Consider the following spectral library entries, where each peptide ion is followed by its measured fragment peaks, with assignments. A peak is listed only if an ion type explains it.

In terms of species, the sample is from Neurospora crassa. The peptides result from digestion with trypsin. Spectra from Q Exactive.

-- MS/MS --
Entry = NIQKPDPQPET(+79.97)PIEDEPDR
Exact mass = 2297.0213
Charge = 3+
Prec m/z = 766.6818
101.07;20 "immonium Q"
175.12;41 "y1"
199.11;14 "internal PE-CO"
200.14;100 "a2"
213.09;11 "internal PD"
226.12;32 "internal PQ"
227.10;18 "internal PE"
228.13;30 "b2"
257.16;11 "internal QK"
310.14;33 "internal PDP"
356.19;14 "b3"
387.20;32 "y3"
408.12;14 "internal PET(+79.97)"
438.20;17 "internal PDPQ"
485.73;10 "y8++"
516.24;39 "y4"
527.25;26 "y9-H3PO4++"
631.27;17 "y5"
696.37;11 "b6"
760.31;31 "y6"
873.40;13 "y7"
921.48;11 "b8"
970.45;46 "y8"
1053.49;16 "y9-H3PO4"
1279.58;18 "y11-H3PO4"
Match confidence: 99%

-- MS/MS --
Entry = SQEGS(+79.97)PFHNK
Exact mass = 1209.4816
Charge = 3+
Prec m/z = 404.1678
110.07;63 "immonium H"
120.08;26 "immonium F"
129.10;100 "y1-H2O"
130.09;35 "y1-NH3"
147.11;58 "y1"
216.10;24 "b2"
261.16;39 "y2"
384.70;23 "y7-H3PO4++"
398.21;38 "y3"
545.29;18 "y4"
Match confidence: 98%

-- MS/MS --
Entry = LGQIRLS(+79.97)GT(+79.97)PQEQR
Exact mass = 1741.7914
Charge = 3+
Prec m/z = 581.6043
101.07;48 "immonium Q"
112.09;26 "immonium R-NH3"
158.09;18 "y1-NH3"
171.11;32 "b2"
175.12;100 "y1"
299.17;20 "b3"
303.18;51 "y2"
329.17;30 "y5++"
432.22;27 "y3"
560.28;30 "y4"
657.33;74 "y5"
Match confidence: 99%